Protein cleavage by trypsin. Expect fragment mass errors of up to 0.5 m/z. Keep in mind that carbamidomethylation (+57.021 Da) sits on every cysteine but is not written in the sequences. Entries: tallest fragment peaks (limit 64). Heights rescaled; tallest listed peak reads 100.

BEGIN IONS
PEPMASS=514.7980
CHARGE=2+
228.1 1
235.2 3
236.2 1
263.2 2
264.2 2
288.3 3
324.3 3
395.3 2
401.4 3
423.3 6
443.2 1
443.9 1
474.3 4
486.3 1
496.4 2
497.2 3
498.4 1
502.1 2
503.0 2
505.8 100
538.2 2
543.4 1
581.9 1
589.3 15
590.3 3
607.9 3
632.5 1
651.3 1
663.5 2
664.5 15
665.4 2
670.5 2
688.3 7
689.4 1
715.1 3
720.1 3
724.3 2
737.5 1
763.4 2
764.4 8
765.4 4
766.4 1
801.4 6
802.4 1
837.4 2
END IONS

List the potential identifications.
{"QVIVDWLR": "99%"}

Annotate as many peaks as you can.
288.3: y2
324.3: b3-17
401.4: y6^2
423.3: b4-17
474.3: y3
505.8: parent-18^2
589.3: y4
590.3: y4 isotope
688.3: y5
689.4: y5 isotope
724.3: b6-17
801.4: y6
802.4: y6 isotope

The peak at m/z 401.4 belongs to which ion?
m/z 401.4 corresponds to y6^2, i.e. the last 6 residues (IVDWLR), charge 2+.

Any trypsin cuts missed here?
None present.

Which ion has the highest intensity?
The peak at m/z 505.8 is parent-18^2: the whole peptide after loss of water.

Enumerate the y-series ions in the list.
y2, y3, y4, y5 and y6.